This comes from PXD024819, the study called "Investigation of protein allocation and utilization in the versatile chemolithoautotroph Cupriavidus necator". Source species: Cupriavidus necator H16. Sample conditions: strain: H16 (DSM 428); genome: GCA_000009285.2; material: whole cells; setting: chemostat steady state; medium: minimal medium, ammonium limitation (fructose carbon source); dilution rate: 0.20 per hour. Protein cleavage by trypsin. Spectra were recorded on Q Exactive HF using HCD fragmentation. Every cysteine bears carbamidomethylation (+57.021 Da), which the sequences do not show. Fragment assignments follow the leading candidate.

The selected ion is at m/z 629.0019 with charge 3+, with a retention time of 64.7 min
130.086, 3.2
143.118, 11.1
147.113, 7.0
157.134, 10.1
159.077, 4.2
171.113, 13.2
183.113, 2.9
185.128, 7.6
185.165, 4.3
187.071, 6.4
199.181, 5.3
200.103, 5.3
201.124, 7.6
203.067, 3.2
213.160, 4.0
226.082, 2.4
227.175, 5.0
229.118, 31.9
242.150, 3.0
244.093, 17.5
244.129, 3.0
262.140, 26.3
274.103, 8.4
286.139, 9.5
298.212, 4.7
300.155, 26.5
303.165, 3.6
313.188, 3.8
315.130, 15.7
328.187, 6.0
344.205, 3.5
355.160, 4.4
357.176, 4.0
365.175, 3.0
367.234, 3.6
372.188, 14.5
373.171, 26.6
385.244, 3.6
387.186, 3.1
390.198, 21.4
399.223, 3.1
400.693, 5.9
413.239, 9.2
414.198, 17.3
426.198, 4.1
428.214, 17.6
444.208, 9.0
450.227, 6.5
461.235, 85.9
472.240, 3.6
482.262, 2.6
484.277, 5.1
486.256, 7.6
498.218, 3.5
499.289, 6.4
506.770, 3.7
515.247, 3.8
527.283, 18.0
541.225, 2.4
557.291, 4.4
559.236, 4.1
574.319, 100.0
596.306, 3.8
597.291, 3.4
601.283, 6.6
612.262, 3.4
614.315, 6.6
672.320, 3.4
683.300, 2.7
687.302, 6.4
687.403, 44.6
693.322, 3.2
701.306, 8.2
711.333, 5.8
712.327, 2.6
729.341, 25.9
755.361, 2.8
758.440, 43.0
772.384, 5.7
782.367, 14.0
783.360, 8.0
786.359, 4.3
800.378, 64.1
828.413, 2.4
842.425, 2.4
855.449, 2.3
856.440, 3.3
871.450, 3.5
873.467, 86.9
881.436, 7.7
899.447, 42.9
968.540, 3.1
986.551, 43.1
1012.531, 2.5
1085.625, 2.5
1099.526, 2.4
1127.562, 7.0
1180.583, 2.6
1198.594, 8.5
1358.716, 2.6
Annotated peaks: 147.113 [y1 +K], 262.140 [y2 +D], 390.198 [y3 +Q], 461.235 [y4 +A], 574.319 [y5 +L], 687.403 [y6 +I], 344.205 [y6²⁺], 758.440 [y7 +A], 873.467 [y8 +D], 986.551 [y9 +L], 1085.625 [y10 +V], 1358.716 [y13 +SDA], 171.113 [b2 +VA], 286.139 [b3 +D], 414.198 [b4 +Q], 527.283 [b5 +I], 614.315 [b6 +S], 729.341 [b7 +D], 800.378 [b8 +A], 899.447 [b9 +V], 1012.531 [b10 +L], 1127.562 [b11 +D], 1198.594 [b12 +A], 130.086 [y1-NH3], 244.129 [y2-H2O], 372.188 [y3-H2O], 373.171 [y3-NH3], 444.208 [y4-NH3], 557.291 [y5-NH3], 855.449 [y8-H2O], 856.440 [y8-NH3], 968.540 [y9-H2O], 596.306 [b6-H2O], 597.291 [b6-NH3], 711.333 [b7-H2O], 782.367 [b8-H2O], 881.436 [b9-H2O], 1180.583 [b12-H2O], 143.118 [a2], 499.289 [a5], 772.384 [a8], 871.450 [a9], 157.134 [internal-AI-CO], 159.077 [internal-AD-CO], 183.113 [internal-IS-H2O], 185.128 [internal-AI], 185.165 [internal-VL-CO], 187.071 [internal-AD], 199.181 [internal-IL-CO], 200.103 [internal-AQ], 201.124 [internal-IS], 203.067 [internal-SD], 213.160 [internal-VL], 227.175 [internal-IL], 229.118 [internal-LD], 242.150 [internal-QI], 244.093 [internal-DQ], 274.103 [internal-SDA], 298.212 [internal-AIL], 300.155 [internal-LDA], 313.188 [internal-LAQ], 315.130 [internal-ADQ], 328.187 [internal-VLD], 357.176 [internal-DQI], 387.186 [internal-ISDA], 399.223 [internal-DAVL], 413.239 [internal-LDAI], 428.214 [internal-ADQI]
Best hit: VADQISDAVLDAILAQDK
Assignment confidence: 0.99
Matched intensity: 89%
From protein: S-adenosylmethionine synthase (metK, Q0KF39)
Location: 20-37
Protein's organism: Cupriavidus necator
Observed mass: 1883.984 Da
Residues the ladder does not order: V1-A2